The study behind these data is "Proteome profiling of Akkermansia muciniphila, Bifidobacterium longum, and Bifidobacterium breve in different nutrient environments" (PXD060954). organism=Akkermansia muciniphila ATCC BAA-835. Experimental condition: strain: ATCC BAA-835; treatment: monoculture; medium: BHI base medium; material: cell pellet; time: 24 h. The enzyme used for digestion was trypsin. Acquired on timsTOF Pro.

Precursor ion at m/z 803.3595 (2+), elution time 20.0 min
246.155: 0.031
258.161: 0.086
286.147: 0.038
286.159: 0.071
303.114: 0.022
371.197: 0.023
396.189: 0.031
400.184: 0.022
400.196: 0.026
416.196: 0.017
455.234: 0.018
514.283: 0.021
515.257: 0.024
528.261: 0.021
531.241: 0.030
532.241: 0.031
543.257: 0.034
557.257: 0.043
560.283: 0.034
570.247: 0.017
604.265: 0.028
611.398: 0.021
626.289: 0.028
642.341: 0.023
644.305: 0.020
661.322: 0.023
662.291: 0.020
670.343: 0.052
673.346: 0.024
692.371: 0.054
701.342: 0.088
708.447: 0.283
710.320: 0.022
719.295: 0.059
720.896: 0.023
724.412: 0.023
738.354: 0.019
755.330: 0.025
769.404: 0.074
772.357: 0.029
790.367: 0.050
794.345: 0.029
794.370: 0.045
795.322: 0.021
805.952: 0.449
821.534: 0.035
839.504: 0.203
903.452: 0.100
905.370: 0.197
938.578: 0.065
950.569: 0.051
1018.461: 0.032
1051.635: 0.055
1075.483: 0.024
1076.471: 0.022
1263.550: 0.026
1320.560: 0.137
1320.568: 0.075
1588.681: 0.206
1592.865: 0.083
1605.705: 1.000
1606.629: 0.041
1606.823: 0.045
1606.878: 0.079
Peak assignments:
ion	m/z
y2 +AR	246.16
y5 +DQD	604.27
y6 +D	719.30
y7 +W	905.37
y8 +I	1018.46
y9 +G	1075.48
y11 +GM	1263.55
y12 +G	1320.56
y13^2+ +V	710.32
b2 +WV	286.16
b4 +GG	400.20
b5 +M	531.24
b7 +GI	701.34
b6-H2O	570.25
a2	258.16
a7	673.35
parent-H2O^2+	794.35
parent	1605.71
Rank 1: WVGGMGIWDDQDAR [99%]
PTMs: none
Chemical formula: C70H100N20O22S
Precursor error: +0.2 ppm
Explained intensity: 41%
Backbone bonds with an ion: 10 of 13
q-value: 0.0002
Observed mass: 1604.704 Da
Order taken from the database: D10-D12, A13-R14